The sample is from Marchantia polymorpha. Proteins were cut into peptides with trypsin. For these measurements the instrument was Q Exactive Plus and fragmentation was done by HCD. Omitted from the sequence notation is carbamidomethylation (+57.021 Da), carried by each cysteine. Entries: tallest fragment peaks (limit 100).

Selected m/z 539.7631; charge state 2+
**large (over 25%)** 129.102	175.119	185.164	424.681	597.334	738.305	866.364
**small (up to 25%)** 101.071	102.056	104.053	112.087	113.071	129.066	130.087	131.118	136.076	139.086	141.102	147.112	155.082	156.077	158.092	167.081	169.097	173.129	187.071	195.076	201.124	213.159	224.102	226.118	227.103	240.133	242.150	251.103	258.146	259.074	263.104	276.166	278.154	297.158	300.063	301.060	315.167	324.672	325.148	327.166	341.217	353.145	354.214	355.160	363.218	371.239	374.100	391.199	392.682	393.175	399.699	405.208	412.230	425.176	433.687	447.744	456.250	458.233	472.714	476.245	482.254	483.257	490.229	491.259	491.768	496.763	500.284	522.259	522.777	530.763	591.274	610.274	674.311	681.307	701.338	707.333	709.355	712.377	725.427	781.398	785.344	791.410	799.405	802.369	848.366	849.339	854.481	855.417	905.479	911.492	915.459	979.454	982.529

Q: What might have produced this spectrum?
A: VLQM(+15.99)DAETR
Reliability: almost certain

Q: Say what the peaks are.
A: {"a2": 185.16, "y7-H2O(2+)": 424.68, "y1": 175.12, "y7": 866.36, "y6": 738.31, "y7-CH4SO": 802.37, "y5": 591.27, "y2": 276.17, "b2": 213.16, "y4": 476.25, "b6": 674.31, "immonium Q": 101.07, "y7(2+)": 433.69, "y8(2+)": 490.23, "y7-NH3(2+)": 425.18, "y7-NH3": 849.34, "y3": 405.21, "b7-H2O": 785.34, "b3": 341.22, "immonium M": 104.05, "y8": 979.45, "prec-H2O(2+)": 530.76, "immonium E": 102.06, "y4-H2O": 458.23, "y1-NH3": 158.09, "immonium R-NH3": 112.09}

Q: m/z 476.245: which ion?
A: The ion at m/z 476.245 is y4, corresponding to the last 4 residues (AETR), charge 1+.

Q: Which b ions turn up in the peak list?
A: b2, b3 and b6.

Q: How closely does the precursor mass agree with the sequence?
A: The m/z calculates to 539.7635, so the error is -0.8 ppm.